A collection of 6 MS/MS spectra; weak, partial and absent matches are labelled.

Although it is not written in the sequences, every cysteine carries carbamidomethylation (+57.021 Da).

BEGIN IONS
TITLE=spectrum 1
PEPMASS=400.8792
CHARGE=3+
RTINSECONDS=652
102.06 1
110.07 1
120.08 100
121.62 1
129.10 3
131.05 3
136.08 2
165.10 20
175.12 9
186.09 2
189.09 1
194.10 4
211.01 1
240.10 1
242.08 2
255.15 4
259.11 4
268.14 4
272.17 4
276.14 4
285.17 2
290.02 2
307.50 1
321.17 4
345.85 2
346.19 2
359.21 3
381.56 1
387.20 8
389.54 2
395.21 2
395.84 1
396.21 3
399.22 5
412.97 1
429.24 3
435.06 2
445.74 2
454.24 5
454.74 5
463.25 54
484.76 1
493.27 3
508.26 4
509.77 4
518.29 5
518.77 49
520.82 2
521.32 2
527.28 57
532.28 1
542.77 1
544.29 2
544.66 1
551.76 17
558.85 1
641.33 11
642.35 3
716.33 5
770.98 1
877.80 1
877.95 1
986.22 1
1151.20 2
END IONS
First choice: FQQRPGQSPR
Estimated confidence: 99%
Molecular formula: C51H81N19O15
Calculated monoisotopic mass: 1199.6160 Da
Explained intensity: 71%
Order not fixed by the main ion series: G6-Q7
Fragment assignments:
120.08: F immonium
175.12: y1
255.15: y2-NH3
259.11: b2-NH3
272.17: y2
276.14: b2
285.17: int QR
321.17: y6 2+
359.21: y3
395.21: p-NH3 3+
399.22: y7 2+
454.24: y8-H2O 2+
454.74: y8-NH3 2+
463.25: y8 2+
518.29: y9-H2O 2+
518.77: y9-NH3 2+
527.28: y9 2+
544.29: y5
641.33: y6

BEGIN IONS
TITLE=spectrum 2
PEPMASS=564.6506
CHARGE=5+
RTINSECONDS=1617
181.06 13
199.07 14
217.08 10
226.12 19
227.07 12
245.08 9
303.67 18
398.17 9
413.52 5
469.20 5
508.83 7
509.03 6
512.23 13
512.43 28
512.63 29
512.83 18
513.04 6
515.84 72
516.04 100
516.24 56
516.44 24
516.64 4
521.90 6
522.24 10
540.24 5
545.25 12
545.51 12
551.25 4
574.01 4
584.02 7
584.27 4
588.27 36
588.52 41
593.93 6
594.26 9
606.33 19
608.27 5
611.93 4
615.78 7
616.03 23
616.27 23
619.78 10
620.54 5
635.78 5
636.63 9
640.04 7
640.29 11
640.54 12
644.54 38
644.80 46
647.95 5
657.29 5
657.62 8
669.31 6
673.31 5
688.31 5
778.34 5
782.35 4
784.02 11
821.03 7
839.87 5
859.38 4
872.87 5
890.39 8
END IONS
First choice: EDPQGDAAQKTDTSHHDQDHPTFNK
Estimated confidence: 90%
Molecular formula: C116H171N37O46
Calculated monoisotopic mass: 2818.2179 Da
Explained intensity: 44%
Source protein: Alpha-1-antitrypsin (SERPINA1, P01009)
Order not fixed by the main ion series: E1-D2, P3-Q4, G5-Q9, T13-S14, Q18-H20, P21-K25
Fragment assignments:
217.08: a2
227.07: b2-H2O
245.08: b2
303.67: y5 2+
413.52: y10 3+
515.84: y23 5+
516.04: y23 5+ isotope
516.24: y23 5+ 2nd isotope
516.44: y23 5+ 3rd isotope
521.90: y13 3+
522.24: y13 3+ isotope
551.25: y9 2+
593.93: y15 3+
594.26: y15 3+ isotope
606.33: y5
611.93: b17 3+
619.78: y10 2+
636.63: y16 3+
688.31: y11 2+
782.35: y13 2+
784.02: y21 3+
839.87: y14 2+
890.39: y15 2+

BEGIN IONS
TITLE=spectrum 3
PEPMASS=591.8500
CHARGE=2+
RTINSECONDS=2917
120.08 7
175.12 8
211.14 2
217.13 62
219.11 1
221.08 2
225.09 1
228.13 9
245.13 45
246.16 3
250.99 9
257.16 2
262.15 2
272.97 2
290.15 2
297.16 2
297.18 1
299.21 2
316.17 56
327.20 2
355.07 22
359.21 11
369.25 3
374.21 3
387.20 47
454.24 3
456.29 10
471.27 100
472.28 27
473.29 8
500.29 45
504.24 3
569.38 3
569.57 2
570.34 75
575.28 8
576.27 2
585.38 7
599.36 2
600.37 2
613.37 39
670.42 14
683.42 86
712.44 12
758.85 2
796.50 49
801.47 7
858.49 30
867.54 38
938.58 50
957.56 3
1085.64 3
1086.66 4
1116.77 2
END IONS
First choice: PFAALLVPGAAR
Estimated confidence: 90%
Molecular formula: C56H91N15O13
Calculated monoisotopic mass: 1181.6921 Da
Explained intensity: 80%
Source protein: tRNA wybutosine-synthesizing protein 4 (LCMT2, O60294)
Order not fixed by the main ion series: P1-F2, G9-A10
Fragment assignments:
120.08: F immonium
175.12: y1
217.13: a2
219.11: int FA
245.13: b2
246.16: y2
290.15: int FAA
297.16: int PGAA
316.17: b3
359.21: a4
369.25: int AALL
374.21: y4
387.20: b4
454.24: y5-NH3
471.27: y5
500.29: b5
570.34: y6
585.38: a6
613.37: b6
683.42: y7
712.44: b7
796.50: y8
867.54: y9
938.58: y10

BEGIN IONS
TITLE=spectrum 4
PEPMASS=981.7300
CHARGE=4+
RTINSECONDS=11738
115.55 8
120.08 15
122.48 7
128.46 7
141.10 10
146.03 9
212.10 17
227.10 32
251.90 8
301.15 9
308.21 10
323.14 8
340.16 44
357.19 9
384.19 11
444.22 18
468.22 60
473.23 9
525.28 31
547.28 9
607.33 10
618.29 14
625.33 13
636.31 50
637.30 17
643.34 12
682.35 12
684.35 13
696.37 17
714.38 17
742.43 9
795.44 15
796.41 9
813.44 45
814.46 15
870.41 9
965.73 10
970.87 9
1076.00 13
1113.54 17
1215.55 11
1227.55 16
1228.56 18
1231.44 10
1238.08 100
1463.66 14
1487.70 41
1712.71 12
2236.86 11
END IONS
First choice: LSAAATQAVPAPNQQPEVFCNQIFINNEWHDAVSR isolated at M+1
Estimated confidence: 65%
Also possible: LSAAATQAVPAPN(deam)QQPEVFCNQIFINNEWHDAVSR (confidence 10%); LSAAATQAVPAPNQ(deam)QPEVFCNQIFINNEWHDAVSR (confidence 5%); LSAAATQAVPAPNQQ(deam)PEVFCNQIFINNEWHDAVSR (confidence 5%)
Source protein: Aldehyde dehydrogenase, mitochondrial (ALDH2, P05091)
Fragment assignments for the leading candidate:
120.08: F immonium
301.15: int ATQ
340.16: int PNQ
468.22: int PNQQ
547.28: y5
625.33: b7-H2O
636.31: int PAPNQQ
643.34: b7
684.35: y6
696.37: b8-H2O
714.38: b8
795.44: b9-H2O
796.41: b9-NH3
813.44: b9
870.41: y7
1227.55: y10
1228.56: y10 isotope
1238.08: y20 2+
1487.70: y12

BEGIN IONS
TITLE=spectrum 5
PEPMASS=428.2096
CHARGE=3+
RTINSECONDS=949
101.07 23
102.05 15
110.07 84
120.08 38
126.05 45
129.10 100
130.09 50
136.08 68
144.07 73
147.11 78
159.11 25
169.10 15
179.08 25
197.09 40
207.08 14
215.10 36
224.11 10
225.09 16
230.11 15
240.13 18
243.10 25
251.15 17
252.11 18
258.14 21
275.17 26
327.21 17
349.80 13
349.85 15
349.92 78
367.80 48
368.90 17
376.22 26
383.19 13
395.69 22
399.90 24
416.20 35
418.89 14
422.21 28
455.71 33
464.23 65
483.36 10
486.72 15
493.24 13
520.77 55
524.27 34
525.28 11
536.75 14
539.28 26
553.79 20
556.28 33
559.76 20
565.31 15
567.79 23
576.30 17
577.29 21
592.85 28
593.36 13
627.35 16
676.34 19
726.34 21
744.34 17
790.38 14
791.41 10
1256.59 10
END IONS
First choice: (ac)-EALHNHYTQK
Estimated confidence: 99%
Molecular formula: C56H83N17O18
Calculated monoisotopic mass: 1281.6102 Da
Explained intensity: 59%
Order not fixed by the main ion series: none
Fragment assignments:
101.07: Q immonium
102.05: E immonium
110.07: H immonium
129.10: y1-H2O
130.09: y1-NH3
136.08: Y immonium
144.07: a1
147.11: y1
215.10: a2
224.11: int HN-CO
225.09: b2-H2O
230.11: int TQ
243.10: b2
251.15: int LH
252.11: int HN
258.14: y2-NH3
275.17: y2
376.22: y3
395.69: y6 2+
422.21: p-H2O 3+
455.71: y7-NH3 2+
464.23: y7 2+
493.24: b4
520.77: y8 2+
539.28: y4
556.28: y9 2+
559.76: b9-H2O 2+
676.34: y5
726.34: b6-H2O
744.34: b6
790.38: y6

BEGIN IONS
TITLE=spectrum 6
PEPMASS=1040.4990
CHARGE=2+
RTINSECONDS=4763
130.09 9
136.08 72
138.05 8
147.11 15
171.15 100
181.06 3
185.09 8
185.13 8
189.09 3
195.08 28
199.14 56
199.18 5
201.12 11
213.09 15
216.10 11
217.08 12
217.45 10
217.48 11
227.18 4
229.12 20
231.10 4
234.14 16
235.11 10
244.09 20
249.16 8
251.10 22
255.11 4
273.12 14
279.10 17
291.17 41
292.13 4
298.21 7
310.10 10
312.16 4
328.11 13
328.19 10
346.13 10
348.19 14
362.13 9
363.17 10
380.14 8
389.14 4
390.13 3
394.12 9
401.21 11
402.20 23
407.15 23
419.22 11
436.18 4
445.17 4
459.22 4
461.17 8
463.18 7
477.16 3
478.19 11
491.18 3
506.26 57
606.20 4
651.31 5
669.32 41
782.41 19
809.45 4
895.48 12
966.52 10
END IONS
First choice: VVETDYDQYALLYSQGSK isolated at M+1
Estimated confidence: 90%
Molecular formula: C93H139N21O33
Calculated monoisotopic mass: 2077.9844 Da
Explained intensity: 83%
Source protein: Prostaglandin-H2 D-isomerase (PTGDS, P41222)
Order not fixed by the main ion series: T4-Y9
Fragment assignments:
130.09: y1-NH3
136.08: Y immonium
147.11: y1
171.15: a2
185.13: int AL
189.09: int TD-CO
199.14: b2
199.18: int LL-CO
201.12: int VE-CO
213.09: int ET-H2O
216.10: int SQ
217.08: int TD
227.18: int LL
229.12: int VE
231.10: int ET
234.14: y2
235.11: int YA
244.09: int DQ
251.10: int YS
255.11: int SQG-H2O
273.12: int SQG
279.10: int DY
291.17: y3
292.13: int QY
298.21: int ALL
328.19: b3
348.19: int YAL
362.13: int TDY-H2O
363.17: int QYA
380.14: int TDY
394.12: int DYD
401.21: y4-H2O
402.20: y4-NH3
407.15: int YDQ
419.22: y4
436.18: int YSQG
478.19: int DQYA
506.26: y5
651.31: y6-H2O
669.32: y6
782.41: y7
895.48: y8
966.52: y9

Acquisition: Taxonomy: Homo sapiens. MS2 fragmentation method: HCD.